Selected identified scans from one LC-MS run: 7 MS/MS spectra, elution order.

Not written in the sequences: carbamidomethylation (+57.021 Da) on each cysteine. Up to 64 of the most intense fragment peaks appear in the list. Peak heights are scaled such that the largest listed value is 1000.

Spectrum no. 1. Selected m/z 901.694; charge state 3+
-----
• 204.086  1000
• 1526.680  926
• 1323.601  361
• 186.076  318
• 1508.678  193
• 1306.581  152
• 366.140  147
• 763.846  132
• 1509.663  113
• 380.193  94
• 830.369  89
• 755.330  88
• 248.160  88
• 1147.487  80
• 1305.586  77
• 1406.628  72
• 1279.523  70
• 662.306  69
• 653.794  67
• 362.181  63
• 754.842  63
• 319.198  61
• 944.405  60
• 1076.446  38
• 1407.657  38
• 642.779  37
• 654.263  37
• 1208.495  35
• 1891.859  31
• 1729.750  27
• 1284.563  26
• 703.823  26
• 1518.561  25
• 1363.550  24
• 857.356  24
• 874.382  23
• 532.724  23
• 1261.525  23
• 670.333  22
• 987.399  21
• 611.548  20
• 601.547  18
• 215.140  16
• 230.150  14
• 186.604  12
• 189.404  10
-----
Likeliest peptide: ELHN(+1378.48)CTSYATK at M+1
Posterior probability: 90%
Competing matches: none
Intensity explained: 73%
Fragment ions:
  186.076 ox HexNAc-H2O
  204.086 ox HexNAc
  215.140 a2
  230.150 y2-H2O
  248.160 y2
  319.198 y3
  362.181 b3-H2O
  366.140 ox HexHexNAc
  380.193 b3
  532.724 y9-NH3 2+
  654.263 b5
  662.306 Y0 2+
  670.333 y6
  763.846 Y1 2+
  830.369 y7
  944.405 y8
  987.399 b8-H2O
  1076.446 b9
  1323.601 Y0
  1526.680 Y1
  1729.750 Y2

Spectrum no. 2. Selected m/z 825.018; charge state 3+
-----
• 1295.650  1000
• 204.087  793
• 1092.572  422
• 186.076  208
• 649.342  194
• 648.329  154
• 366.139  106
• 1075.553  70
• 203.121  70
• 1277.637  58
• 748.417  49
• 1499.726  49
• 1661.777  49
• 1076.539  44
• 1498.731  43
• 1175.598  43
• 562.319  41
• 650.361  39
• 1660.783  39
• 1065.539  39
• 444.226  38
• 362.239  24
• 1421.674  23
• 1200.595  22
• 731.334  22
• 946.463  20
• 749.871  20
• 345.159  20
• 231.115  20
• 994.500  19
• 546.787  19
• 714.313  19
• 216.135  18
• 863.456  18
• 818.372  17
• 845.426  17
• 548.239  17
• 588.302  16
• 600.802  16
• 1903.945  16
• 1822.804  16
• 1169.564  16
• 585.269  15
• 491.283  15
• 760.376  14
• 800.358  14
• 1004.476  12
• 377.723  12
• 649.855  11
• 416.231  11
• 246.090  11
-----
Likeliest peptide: VMN(+1378.48)VSAESKK at M+2
Posterior probability: 90%
Competing matches: none
Intensity explained: 87%
Fragment ions:
  186.076 ox HexNAc-H2O
  203.121 a2
  204.087 ox HexNAc
  216.135 internal SK
  231.115 b2
  246.090 internal MN
  345.159 b3
  362.239 y3
  366.139 ox HexHexNAc
  416.231 a4
  444.226 b4
  491.283 y4
  546.787 Y0 2+
  562.319 y5
  585.269 b6-NH3
  648.329 Y1 2+
  649.342 y6
  714.313 b7-NH3
  731.334 b7
  748.417 y7
  749.871 Y2 2+
  800.358 b8-H2O
  818.372 b8
  845.426 y8-NH3
  946.463 b9
  1092.572 Y0
  1295.650 Y1
  1498.731 Y2
  1499.726 Y2 M+1
  1660.783 Y3
  1661.777 Y3 M+1

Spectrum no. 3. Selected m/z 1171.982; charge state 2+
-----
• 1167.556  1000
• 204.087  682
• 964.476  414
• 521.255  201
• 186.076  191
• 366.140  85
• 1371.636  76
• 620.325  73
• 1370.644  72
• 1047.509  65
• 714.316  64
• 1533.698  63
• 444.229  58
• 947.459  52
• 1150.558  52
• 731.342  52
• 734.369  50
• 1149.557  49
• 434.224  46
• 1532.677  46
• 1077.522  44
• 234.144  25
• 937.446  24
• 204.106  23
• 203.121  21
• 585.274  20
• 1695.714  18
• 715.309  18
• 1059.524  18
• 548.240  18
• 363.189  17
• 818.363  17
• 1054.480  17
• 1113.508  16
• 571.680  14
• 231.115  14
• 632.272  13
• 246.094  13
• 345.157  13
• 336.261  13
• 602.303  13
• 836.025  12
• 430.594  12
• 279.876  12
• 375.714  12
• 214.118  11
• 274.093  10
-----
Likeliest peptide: VMN(+1378.48)VSAESK
Posterior probability: 90%
Competing matches: none
Intensity explained: 85%
Fragment ions:
  186.076 ox HexNAc-H2O
  203.121 a2
  204.087 ox HexNAc
  214.118 internal NV
  231.115 b2
  234.144 y2
  345.157 b3
  363.189 y3
  366.140 ox HexHexNAc
  434.224 y4
  444.229 b4
  521.255 y5
  585.274 b6-NH3
  602.303 b6
  620.325 y6
  714.316 b7-NH3
  731.342 b7
  734.369 y7
  818.363 b8
  964.476 Y0
  1167.556 Y1
  1370.644 Y2
  1371.636 Y2 M+1
  1532.677 Y3

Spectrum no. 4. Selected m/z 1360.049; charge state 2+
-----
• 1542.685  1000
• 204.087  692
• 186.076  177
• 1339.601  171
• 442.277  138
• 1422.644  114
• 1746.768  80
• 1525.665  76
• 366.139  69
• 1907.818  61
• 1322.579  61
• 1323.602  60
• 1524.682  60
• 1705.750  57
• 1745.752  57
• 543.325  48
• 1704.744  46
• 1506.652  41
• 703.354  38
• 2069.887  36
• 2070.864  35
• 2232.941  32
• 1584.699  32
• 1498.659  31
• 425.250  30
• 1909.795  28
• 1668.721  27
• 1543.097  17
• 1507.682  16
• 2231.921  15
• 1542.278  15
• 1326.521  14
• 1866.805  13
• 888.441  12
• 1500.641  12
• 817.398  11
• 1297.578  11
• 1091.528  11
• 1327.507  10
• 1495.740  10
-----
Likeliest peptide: GSSGYAN(+1378.48)CTPGLR at M+1
Posterior probability: 90%
Competing matches: none
Intensity explained: 76%
Fragment ions:
  186.076 ox HexNAc-H2O
  204.087 ox HexNAc
  366.139 ox HexHexNAc
  425.250 y4-NH3
  442.277 y4
  543.325 y5
  703.354 y6
  817.398 y7
  888.441 y8
  1339.601 Y0
  1542.685 Y1
  1745.752 Y2
  1746.768 Y2 M+1
  1907.818 Y3
  2231.921 Y5
  2232.941 Y5 M+1

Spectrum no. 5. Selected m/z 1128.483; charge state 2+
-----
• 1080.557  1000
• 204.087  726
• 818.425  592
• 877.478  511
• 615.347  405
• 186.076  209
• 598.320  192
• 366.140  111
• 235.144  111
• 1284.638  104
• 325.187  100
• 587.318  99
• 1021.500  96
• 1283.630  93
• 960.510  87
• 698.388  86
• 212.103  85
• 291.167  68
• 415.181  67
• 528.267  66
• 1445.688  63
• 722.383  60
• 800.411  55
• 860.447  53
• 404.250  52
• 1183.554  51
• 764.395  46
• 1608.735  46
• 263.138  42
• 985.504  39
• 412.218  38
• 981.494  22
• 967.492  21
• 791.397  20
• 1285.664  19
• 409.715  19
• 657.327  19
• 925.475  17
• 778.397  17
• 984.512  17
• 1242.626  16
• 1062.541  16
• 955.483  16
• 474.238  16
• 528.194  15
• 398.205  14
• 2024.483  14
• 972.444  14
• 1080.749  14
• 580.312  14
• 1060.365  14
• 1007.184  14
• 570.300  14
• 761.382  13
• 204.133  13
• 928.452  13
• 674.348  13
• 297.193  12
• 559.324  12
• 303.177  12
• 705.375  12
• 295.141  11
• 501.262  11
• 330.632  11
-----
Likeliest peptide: VYPN(+1378.48)ISGK
Posterior probability: 90%
Competing matches: none
Intensity explained: 71%
Fragment ions:
  186.076 ox HexNAc-H2O
  204.087 ox HexNAc
  204.133 y2
  212.103 internal PN
  235.144 a2
  263.138 b2
  291.167 y3
  325.187 internal PNI
  366.140 ox HexHexNAc
  404.250 y4
  412.218 internal PNIS
  474.238 b4
  501.262 y5-NH3
  528.194 ox Hex2HexNAc
  559.324 a5
  570.300 b5-NH3
  587.318 b5
  598.320 y6-NH3
  615.347 y6
  657.327 b6-NH3
  674.348 b6
  761.382 y7-NH3
  778.397 y7
  877.478 Y0
  1080.557 Y1
  1283.630 Y2
  1284.638 Y2 M+1
  1445.688 Y3

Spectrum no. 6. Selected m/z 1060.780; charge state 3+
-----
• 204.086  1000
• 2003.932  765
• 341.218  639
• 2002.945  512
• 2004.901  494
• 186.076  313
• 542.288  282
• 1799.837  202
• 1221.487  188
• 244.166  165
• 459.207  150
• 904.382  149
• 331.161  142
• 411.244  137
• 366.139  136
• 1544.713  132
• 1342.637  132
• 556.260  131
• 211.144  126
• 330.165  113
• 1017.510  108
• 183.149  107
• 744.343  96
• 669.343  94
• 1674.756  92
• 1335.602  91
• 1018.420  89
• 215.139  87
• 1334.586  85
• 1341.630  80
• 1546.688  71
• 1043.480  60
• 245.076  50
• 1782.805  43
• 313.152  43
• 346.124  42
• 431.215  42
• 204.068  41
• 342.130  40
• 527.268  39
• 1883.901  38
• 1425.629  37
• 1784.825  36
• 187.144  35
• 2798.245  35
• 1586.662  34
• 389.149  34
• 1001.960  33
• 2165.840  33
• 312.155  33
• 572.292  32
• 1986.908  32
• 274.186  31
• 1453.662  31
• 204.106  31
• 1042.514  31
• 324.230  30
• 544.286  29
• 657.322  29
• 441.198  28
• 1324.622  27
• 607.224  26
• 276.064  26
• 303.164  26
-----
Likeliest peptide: ITDEPIIN(+1378.48)CSDMHVR at M+2
Posterior probability: 90%
Competing matches: none
Intensity explained: 72%
Fragment ions:
  183.149 internal PI-CO
  186.076 ox HexNAc-H2O
  187.144 a2
  204.086 ox HexNAc
  211.144 internal PI
  215.139 b2
  245.076 internal DE
  274.186 y2
  312.155 b3-H2O
  324.230 internal PII
  330.165 b3
  341.218 internal IIN
  342.130 internal DEP
  346.124 internal TDE
  366.139 ox HexHexNAc
  411.244 y3
  431.215 a4
  441.198 b4-H2O
  459.207 b4
  542.288 y4
  556.260 b5
  657.322 y5
  669.343 b6
  744.343 y6
  904.382 y7
  1001.960 Y1 2+
  1018.420 y8
  1324.622 y11-NH3
  1341.630 y11
  1342.637 y11 M+1
  1453.662 y12-NH3
  1799.837 Y0
  2002.945 Y1
  2003.932 Y1 M+1

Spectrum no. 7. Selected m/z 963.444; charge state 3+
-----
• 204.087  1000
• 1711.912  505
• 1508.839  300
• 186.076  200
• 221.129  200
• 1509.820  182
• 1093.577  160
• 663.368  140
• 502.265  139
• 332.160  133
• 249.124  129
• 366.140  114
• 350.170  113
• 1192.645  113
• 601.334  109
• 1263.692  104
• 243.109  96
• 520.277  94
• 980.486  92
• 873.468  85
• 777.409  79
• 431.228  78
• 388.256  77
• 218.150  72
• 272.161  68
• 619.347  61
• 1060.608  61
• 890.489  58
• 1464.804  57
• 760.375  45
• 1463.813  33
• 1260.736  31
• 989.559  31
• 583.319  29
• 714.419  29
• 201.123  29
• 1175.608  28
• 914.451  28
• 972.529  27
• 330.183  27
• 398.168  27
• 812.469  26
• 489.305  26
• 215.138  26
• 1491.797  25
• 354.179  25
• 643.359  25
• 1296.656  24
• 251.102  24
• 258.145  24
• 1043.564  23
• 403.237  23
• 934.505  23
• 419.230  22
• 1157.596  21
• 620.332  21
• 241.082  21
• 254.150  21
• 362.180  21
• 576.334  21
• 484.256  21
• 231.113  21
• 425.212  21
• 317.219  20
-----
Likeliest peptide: TFTVAVIN(+1378.48)SSTAVAK at M+1
Posterior probability: 90%
Competing matches: none
Intensity explained: 76%
Fragment ions:
  186.076 ox HexNAc-H2O
  201.123 y2-NH3
  204.087 ox HexNAc
  218.150 y2
  221.129 a2
  231.113 b2-H2O
  249.124 b2
  254.150 internal TVA-H2O
  272.161 internal TVA
  317.219 y3
  332.160 b3-H2O
  350.170 b3
  366.140 ox HexHexNAc
  388.256 y4
  419.230 internal FTVA
  431.228 b4-H2O
  489.305 y5
  502.265 b5-H2O
  520.277 b5
  576.334 y6
  601.334 b6-H2O
  619.347 b6
  663.368 y7
  714.419 b7-H2O
  760.375 y8-NH3
  777.409 y8
  873.468 y9-NH3
  890.489 y9
  972.529 y10-NH3
  989.559 y10
  1043.564 y11-NH3
  1060.608 y11
  1175.608 b12-NH3
  1508.839 Y0
  1711.912 Y1

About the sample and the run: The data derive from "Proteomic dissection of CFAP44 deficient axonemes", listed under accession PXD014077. The material is from Leishmania mexicana MHOM/GT/2001/U1103. The sample: strain: MHOM/GT/2001/U1103 Cas9 T7; material: flagellar skeletons (axonemes) of promastigotes; genotype: parental (Cas9 T7); extract: detergent- and salt-insoluble flagellar skeleton fraction. Cleaved with trypsin. The instrument in this experiment was Q Exactive; ions were fragmented by HCD.